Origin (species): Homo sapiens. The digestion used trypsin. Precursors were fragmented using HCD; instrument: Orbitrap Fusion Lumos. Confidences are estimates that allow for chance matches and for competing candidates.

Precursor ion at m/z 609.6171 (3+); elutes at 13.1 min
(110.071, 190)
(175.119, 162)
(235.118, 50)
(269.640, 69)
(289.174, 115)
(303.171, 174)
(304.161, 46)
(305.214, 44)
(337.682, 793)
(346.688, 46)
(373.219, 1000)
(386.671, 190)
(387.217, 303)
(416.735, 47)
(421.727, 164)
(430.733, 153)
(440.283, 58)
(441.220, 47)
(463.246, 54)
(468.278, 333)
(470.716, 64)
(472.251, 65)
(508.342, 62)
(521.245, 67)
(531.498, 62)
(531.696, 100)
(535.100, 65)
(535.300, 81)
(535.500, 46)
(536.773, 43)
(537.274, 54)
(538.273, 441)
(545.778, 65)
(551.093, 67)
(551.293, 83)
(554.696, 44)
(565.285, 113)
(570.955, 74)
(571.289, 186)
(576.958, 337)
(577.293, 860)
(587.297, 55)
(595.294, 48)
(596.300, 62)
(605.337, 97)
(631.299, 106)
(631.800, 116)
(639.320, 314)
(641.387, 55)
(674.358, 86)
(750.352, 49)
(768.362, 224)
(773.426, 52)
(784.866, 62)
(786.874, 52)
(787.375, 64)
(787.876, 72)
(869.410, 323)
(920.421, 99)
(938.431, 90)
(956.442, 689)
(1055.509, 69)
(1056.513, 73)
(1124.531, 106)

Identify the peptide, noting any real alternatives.
* [TMTpro]-YHS[Phospho]VSTETPHER	very high

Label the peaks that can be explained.
175.119 (y1); 304.161 (y2); 441.220 (y3); 538.273 (y4); 269.640 (y4²⁺); 639.320 (y5); 768.362 (y6); 869.410 (y7); 956.442 (y8); 1055.509 (y9); 468.278 (b1); 605.337 (b2); 303.171 (b2²⁺); 386.671 (b3²⁺); 521.245 (y4-NH3); 750.352 (y6-H2O); 938.431 (y8-H2O); 1124.531 (y10-H3PO4); 631.299 (y11-H3PO4²⁺); 674.358 (b3-H3PO4); 337.682 (b3-H3PO4²⁺); 773.426 (b4-H3PO4); 387.217 (b4-H3PO4²⁺); 430.733 (b5-H3PO4²⁺); 470.716 (b5-H2O²⁺); 545.778 (b7-H3PO4²⁺); 596.300 (b8-H3PO4²⁺); 440.283 (a1); 576.958 (p-H3PO4³⁺); 235.118 (internal PH); 110.071 (imm H); 305.214 (tag ion); 631.800 (y11-H3PO4²⁺ isotope); 1056.513 (y9 isotope)

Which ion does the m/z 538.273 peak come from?
m/z 538.273 is labelled y4, which refers to the last 4 residues (PHER), charge 1+.

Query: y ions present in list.
y1, y2, y3, y4, y5, y6, y7, y8 and y9.